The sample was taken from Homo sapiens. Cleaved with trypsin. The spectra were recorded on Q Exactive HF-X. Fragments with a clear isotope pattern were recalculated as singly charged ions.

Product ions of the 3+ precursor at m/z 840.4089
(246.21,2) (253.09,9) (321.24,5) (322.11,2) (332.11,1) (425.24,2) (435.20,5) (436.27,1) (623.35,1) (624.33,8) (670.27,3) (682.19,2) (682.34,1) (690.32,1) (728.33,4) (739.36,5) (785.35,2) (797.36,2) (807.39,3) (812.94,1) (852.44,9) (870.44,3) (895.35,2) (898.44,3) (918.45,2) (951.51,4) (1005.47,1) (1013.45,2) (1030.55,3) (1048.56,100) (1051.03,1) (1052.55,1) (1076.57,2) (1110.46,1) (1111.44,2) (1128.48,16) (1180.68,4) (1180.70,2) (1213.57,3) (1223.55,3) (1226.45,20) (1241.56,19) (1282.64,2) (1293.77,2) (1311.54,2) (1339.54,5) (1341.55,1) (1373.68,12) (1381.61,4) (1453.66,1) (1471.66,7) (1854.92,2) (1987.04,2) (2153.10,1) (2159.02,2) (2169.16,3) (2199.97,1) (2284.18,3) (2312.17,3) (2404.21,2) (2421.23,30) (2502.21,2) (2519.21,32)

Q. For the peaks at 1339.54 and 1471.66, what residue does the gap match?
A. Delta = 132.12; match: lysine (K) with a SILAC label (residue mass 132.12).

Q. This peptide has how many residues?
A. 22 residues.

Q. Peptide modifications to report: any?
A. Yes, the peptide bears phosphorylation on S3, a SILAC label on K5, a SILAC label on K12 and a SILAC label on K22.

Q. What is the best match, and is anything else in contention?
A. HDS[Phospho]IK[Label:2H(4)]DDSEDLK[Label:2H(4)]PVIDGMDGIK[Label:2H(4)] (99%)

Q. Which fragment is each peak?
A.
321.24  y3
436.27  y4
624.33  y6
739.36  y7
852.44  y8
951.51  y9
1048.56  y10
1180.68  y11
1293.77  y12
812.94  y15^2+
870.44  y16^2+
1854.92  y17
1987.04  y18
253.09  b2
895.35  b7
1111.44  b9
1226.45  b10
1339.54  b11
670.27  b11^2+
1471.66  b12
246.21  y2-18
1030.55  y10-18
2169.16  y20-98
2284.18  y21-98
322.11  b3-98
435.20  b4-98
682.34  b6-98
1013.45  b9-98
1128.48  b10-98
1241.56  b11-98
1373.68  b12-98
1453.66  b12-18
1311.54  a11
2519.21  precursor
332.11  int(DSE)
425.24  int(PVID)

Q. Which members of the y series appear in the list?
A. y3, y4, y6, y7, y8, y9, y10, y11, y12, y15, y16, y17 and y18.

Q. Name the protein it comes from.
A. Protein kinase C zeta type (PRKCZ, Q05513), residues 221 to 242.

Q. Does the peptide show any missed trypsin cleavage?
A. No, none.